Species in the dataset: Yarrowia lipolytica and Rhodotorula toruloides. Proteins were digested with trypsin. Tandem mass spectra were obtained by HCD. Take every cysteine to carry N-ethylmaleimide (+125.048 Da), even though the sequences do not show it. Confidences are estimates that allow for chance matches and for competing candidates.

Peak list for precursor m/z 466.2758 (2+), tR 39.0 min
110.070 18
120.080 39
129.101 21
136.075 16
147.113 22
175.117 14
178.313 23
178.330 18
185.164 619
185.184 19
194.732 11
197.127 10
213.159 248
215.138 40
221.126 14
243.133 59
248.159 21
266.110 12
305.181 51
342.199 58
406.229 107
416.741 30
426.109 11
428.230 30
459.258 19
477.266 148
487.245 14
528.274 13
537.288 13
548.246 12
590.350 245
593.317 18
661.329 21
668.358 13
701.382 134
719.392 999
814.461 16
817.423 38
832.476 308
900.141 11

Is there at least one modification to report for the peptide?
No.

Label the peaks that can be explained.
147.113 [y(1)], 248.159 [y(2)], 305.181 [y(3)], 406.229 [y(4)], 477.266 [y(5)], 590.350 [y(6)], 719.392 [y(7)], 832.476 [y(8)], 416.741 [y(8)++], 213.159 [b(2)], 342.199 [b(3)], 129.101 [y(1)-H2O], 459.258 [y(5)-H2O], 701.382 [y(7)-H2O], 814.461 [y(8)-H2O], 185.164 [a(2)], 215.138 [int LE-CO], 243.133 [int LE]

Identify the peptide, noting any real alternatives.
VLELATGTK - 99%

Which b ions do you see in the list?
b2 and b3.

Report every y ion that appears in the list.
y1, y2, y3, y4, y5, y6, y7 and y8.

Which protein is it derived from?
BY PROTMAP: gi|342319196|gb|EGU11146.1| 5-oxoprolinase [Rhodotorula glutinis ATCC 204091] (FGENESH: predicted gene_10.205, A0A0K3CLD3, Rhodotorula toruloides), residues 85 to 93; number of other genes with the same peptide: 3.

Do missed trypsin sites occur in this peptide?
Count: 0.